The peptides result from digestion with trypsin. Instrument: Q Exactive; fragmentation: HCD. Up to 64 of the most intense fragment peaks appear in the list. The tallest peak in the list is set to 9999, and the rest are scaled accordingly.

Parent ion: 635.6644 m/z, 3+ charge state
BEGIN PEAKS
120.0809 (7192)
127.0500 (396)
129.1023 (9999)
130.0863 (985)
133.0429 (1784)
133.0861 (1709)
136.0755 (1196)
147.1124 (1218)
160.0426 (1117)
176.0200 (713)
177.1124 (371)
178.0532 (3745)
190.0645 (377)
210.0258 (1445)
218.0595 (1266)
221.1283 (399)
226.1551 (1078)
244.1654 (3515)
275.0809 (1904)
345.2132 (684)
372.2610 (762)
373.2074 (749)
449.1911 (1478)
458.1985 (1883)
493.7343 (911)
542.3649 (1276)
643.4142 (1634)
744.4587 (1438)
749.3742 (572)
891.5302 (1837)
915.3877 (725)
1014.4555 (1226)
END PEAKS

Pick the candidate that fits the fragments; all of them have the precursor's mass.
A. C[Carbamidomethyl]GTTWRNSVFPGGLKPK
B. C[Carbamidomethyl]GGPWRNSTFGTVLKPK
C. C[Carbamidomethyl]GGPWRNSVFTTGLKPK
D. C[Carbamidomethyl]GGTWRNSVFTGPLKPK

The answer is C.

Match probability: 0.99
Peak labels:
- 120.0809: immonium F
- 129.1023: y1-H2O
- 130.0863: y1-NH3
- 133.0429: a1
- 147.1124: y1
- 190.0645: a2
- 218.0595: b2
- 226.1551: y2-H2O
- 244.1654: y2
- 275.0809: b3
- 372.2610: y3
- 373.2074: internal TTGL
- 449.1911: b8-H2O++
- 458.1985: b8++
- 542.3649: y5
- 643.4142: y6
- 744.4587: y7
- 891.5302: y8
- 915.3877: b8
- 1014.4555: b9